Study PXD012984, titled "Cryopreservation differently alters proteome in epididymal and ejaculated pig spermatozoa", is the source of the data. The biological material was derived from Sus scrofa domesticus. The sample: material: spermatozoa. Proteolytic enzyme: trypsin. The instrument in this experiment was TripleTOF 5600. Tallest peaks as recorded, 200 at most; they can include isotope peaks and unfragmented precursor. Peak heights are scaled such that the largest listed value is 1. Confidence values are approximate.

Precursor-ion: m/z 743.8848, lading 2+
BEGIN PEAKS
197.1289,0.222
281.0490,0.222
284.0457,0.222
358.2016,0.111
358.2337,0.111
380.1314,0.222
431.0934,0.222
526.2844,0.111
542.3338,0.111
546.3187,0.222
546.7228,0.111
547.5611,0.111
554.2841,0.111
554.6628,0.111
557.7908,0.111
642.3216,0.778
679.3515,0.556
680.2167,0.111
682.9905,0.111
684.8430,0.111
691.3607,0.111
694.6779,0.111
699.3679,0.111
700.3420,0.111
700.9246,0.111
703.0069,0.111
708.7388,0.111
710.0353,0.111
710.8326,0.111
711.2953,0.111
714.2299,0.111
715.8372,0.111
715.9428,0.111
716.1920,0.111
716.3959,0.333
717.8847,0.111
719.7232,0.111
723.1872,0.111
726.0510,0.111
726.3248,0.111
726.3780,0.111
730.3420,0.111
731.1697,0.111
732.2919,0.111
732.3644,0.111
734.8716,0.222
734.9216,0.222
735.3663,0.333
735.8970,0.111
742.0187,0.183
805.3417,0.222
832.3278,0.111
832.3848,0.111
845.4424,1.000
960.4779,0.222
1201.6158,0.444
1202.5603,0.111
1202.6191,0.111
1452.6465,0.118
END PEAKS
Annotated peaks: 716.3959 = y7 | 845.4424 = y8 +E | 960.4779 = y9 +D | 1201.6158 = y11 +QL | 679.3515 = y12++ +R | 642.3216 = b5 | 358.2016 = y3-NH3 | 699.3679 = y7-NH3 | 734.8716 = precursor-H2O++ | 735.3663 = precursor-NH3++ | 1202.6191 = y11 isotope
Rank 1: ERQLDEAVGNVTR - 90%
Modified residues: none; Molecular formula: C60H103N21O23; Monoisotopic mass: 1485.7536 Da; Mass error: +1.0 ppm; Matched intensity: 40%; Cleavages seen: 5 of 12; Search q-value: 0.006; Observed mass: 1485.755 Da